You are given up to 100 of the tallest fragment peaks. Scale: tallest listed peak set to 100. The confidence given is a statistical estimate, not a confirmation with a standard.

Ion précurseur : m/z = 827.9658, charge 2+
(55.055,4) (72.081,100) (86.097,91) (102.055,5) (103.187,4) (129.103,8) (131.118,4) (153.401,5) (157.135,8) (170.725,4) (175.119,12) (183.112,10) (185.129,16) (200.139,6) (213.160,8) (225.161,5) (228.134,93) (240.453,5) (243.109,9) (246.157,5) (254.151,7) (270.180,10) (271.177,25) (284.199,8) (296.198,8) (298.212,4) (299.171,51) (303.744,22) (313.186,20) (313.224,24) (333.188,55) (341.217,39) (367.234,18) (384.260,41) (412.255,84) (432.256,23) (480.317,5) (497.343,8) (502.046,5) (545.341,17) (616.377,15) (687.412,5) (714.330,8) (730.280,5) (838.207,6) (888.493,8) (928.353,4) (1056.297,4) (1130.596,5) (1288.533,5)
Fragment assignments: Imm-V at 72.081; b3 at 228.134; Imm-L/I at 86.097; b5 at 412.255; y3 at 333.188; internal-AIN at 299.171; a5 at 384.260; b4 at 341.217; a4 at 313.224; y4 at 432.256; y5 at 545.341; internal-IA at 185.129; y6 at 616.377; y1 at 175.119; internal-GVI at 270.180; internal-NQ at 243.109; internal-VIA at 284.199; internal-IA-CO at 157.135; internal-VI at 213.160; y9 at 888.493; a3 at 200.139; y7 at 687.412; y2 at 246.157; y11 at 1130.596; internal-IAI at 298.212
Potential peptides:
  AGVIAINQSNAALVSAR [99%]
Modified residues: none; Elemental formula: C70H123N23O23; Theoretical neutral mass: 1653.9162 Da; Cleavages seen: 12 of 16; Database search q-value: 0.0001; Organism: Fructobacillus tropaeoli; Observed mass: 1653.917 Da; Order taken from the database: A1-V3, N7-Q8, S9-N10

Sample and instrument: Species sampled: Fructobacillus tropaeoli. Recorded for this sample: strain: CRL 2034; material: cell-free extract; medium: MRSf; time: 24 h growth; extract: size-exclusion chromatography selenium peak fraction, trypsin digest. Proteins were subjected to digestion with trypsin. Fragmentation: HCD; instrument: Q Exactive HF.